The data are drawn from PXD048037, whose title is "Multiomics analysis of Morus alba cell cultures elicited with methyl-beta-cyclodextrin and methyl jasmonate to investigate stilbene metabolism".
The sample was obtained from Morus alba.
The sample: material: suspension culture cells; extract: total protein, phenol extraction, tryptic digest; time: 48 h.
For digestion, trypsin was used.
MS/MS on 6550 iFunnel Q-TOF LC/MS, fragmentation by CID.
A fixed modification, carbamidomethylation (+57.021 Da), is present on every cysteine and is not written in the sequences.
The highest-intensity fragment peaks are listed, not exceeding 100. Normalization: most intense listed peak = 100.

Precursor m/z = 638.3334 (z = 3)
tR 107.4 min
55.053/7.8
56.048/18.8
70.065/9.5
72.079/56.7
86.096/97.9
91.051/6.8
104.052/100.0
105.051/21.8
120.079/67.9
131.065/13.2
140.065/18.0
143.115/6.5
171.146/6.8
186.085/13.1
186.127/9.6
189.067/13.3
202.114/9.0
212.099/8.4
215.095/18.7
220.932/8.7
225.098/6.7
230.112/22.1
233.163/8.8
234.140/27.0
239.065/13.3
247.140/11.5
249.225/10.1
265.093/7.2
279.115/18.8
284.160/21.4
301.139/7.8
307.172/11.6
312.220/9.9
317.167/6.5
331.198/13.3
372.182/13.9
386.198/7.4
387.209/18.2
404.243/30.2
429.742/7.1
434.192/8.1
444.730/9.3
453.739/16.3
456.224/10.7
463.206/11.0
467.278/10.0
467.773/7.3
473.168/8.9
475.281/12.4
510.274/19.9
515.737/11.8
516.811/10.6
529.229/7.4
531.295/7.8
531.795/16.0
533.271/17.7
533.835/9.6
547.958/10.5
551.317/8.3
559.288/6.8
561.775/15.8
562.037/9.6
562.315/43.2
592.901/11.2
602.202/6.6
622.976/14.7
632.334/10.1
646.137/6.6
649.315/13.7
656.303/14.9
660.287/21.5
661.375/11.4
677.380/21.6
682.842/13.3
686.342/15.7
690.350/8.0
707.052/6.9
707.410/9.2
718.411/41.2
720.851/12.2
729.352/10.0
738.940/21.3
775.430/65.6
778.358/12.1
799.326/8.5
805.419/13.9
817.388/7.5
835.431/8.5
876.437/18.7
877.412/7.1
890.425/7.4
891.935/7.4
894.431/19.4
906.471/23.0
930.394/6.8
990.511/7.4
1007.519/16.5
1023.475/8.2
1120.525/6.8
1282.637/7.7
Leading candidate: GATGFVVDFLMGGVSAAVSK
Confidence: secure
Other contenders: n/a
Molecular formula: C86H137N21O26S | Bonds covered: 13 of 19 | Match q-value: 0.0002 | Source protein: ADP/ATP translocase (L484_010327, W9QNM9) | Residues: 68-87 | Residues whose order the peaks leave open: G1-T3, G4-F5, D8-F9, A17-V18, S19-K20
Fragment matches:
234.14 y2
404.24 y4
475.28 y5
562.32 y6
661.38 y7
331.20 y7^2
718.41 y8
775.43 y9
906.47 y10
453.74 y10^2
510.27 y11^2
230.11 b3
434.19 b5
533.27 b6
632.33 b7
894.43 b9
1007.52 b10
444.73 y10-H2O^2
805.42 y16-NH3^2
212.10 b3-H2O
729.35 b8-H2O
876.44 b9-H2O
1120.53 b11-H2O
202.11 a3
189.07 int. MG
247.14 int. FV
72.08 imm V
86.10 imm L/I
104.05 imm M
120.08 imm F